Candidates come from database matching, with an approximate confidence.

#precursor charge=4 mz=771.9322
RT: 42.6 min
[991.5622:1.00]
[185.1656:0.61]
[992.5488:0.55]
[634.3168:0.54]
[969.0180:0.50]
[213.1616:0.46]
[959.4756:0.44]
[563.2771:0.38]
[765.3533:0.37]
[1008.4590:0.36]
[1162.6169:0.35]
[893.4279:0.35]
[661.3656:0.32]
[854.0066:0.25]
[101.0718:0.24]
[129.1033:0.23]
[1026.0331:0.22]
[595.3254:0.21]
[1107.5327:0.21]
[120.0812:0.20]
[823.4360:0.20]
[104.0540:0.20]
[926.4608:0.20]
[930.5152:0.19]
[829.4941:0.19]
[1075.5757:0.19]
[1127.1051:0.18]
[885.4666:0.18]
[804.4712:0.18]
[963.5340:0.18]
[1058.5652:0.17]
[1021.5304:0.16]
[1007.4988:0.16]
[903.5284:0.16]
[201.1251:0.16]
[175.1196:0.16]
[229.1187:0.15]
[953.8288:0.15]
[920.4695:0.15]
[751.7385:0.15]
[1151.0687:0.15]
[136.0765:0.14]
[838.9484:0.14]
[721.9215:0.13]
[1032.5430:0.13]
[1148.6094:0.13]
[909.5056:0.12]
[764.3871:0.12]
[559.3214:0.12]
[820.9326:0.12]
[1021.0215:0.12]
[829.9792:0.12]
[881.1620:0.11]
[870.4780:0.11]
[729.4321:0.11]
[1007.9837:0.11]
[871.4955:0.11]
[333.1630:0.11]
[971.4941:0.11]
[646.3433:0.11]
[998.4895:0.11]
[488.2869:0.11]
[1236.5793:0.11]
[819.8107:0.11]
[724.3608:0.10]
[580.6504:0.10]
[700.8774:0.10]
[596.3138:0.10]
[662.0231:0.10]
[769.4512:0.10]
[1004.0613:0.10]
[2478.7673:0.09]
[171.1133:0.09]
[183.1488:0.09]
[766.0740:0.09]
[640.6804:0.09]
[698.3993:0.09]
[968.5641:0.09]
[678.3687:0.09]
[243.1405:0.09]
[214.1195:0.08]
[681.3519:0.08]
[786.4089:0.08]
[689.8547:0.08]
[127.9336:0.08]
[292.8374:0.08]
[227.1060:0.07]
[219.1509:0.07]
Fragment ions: 175.1196 [y1 +R] | 488.2869 [y4 +ALE] | 559.3214 [y5 +A] | 729.4321 [y7 +GL] | 871.4955 [y9 +AA] | 804.4712 [y16²⁺] | 854.0066 [y17²⁺ +V] | 903.5284 [y18²⁺ +V] | 724.3608 [b7] | 1021.5304 [b10 +PSL] | 689.8547 [b13²⁺ +EEV] | 909.5056 [b17²⁺]
Top candidate: LIHTSGDPSLEEVVALRPEAVAAGLAALER - 0.90
PTMs: none
Elemental formula: C135H226N38O44
Mass error: +12.4 ppm
Bond coverage: 11 of 29
Source protein: Cobyric acid synthase (cobQ, A0A8S0W8L8)
Protein positions: 38-67
Precursor neutral mass: 3083.700 Da

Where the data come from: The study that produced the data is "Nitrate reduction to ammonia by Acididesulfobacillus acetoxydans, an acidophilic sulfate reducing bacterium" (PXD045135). In terms of species, the sample is from Acididesulfobacillus acetoxydans. Recorded for this sample: strain: DSM 29876; material: cells; medium: anoxic basal medium with glycerol and yeast extract; time: mid-exponential phase; treatment: nitrate as electron acceptor (20 mM nitrate). Enzyme used for proteolysis: trypsin. Run on Orbitrap Exploris 480, fragmented with HCD.